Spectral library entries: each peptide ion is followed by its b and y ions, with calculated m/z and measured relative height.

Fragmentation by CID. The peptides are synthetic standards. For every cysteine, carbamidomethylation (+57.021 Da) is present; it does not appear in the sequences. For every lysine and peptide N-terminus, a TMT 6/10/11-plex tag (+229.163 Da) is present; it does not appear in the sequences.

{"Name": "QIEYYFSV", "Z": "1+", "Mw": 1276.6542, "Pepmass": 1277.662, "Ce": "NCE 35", "mzs": [358.23, 471.31, 600.36, 763.42, 926.48, 1073.55, 1160.58], "intensities": [3, 11, 45, 64, 100, 100, 56], "ann": ["b1", "b2", "b3", "b4", "b5", "b6", "b7"]}

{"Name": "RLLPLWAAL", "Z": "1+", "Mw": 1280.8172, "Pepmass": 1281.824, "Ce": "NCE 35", "mzs": [386.27, 499.36, 612.44, 670.39, 709.49, 783.48, 822.58, 896.56, 1008.66, 1079.69, 1150.73], "intensities": [5, 6, 11, 6, 2, 4, 10, 1, 10, 16, 100], "ann": ["b1", "b2", "b3", "y6", "b4", "y7", "b5", "y8", "b6", "b7", "b8"]}

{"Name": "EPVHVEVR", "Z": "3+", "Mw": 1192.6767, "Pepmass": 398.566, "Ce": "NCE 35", "mzs": [175.12, 274.19, 320.18, 346.70, 359.21, 403.23, 418.24, 456.27, 460.76, 502.30, 510.29, 555.33, 639.36, 692.39], "intensities": [5, 42, 70, 100, 16, 15, 8, 10, 23, 81, 4, 93, 13, 4], "ann": ["y1", "y2", "y5(2+)", "b4(2+)", "b1", "y3", "y7(2+)", "b2", "b6(2+)", "y4", "b7(2+)", "b3", "y5", "b4"]}

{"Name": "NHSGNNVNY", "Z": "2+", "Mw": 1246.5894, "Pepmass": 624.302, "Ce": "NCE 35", "mzs": [296.12, 344.21, 370.19, 427.21, 476.74, 481.27, 509.24, 533.77, 568.30, 739.37, 767.33, 853.41, 952.48], "intensities": [5, 1, 2, 24, 55, 6, 1, 100, 3, 3, 2, 4, 15], "ann": ["y2", "b1", "b5(2+)", "b6(2+)", "b7(2+)", "b2", "y4", "b8(2+)", "b3", "b5", "y7", "b6", "b7"]}

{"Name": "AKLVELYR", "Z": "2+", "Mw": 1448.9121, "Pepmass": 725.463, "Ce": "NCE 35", "mzs": [301.21, 338.18, 435.81, 451.27, 500.33, 556.88, 575.36, 580.31, 638.41, 658.47, 679.38, 771.55, 792.46, 870.62, 999.66, 1112.74, 1149.72, 1275.81], "intensities": [7, 7, 19, 90, 59, 87, 17, 13, 78, 22, 14, 10, 13, 25, 100, 28, 14, 54], "ann": ["b1", "y2", "b4(2+)", "y3", "b5(2+)", "b6(2+)", "y7(2+)", "y4", "b7(2+)", "b2", "y5", "b3", "y6", "b4", "b5", "b6", "y7", "b7"]}

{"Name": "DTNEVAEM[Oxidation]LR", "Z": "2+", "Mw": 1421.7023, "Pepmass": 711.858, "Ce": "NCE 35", "mzs": [288.20, 318.16, 345.20, 435.24, 446.24, 489.24, 560.29, 564.28, 635.32, 689.33, 734.39, 788.40, 859.44, 863.43, 977.47, 988.48, 1078.52, 1135.51, 1248.60], "intensities": [8, 5, 49, 21, 8, 1, 18, 6, 13, 96, 36, 69, 50, 8, 12, 100, 33, 24, 21], "ann": ["y2", "y5(2+)", "b1", "y3", "b2", "y8(2+)", "b3", "y4", "y5", "b4", "y6", "b5", "b6", "y7", "y8", "b7", "y9", "b8", "b9"]}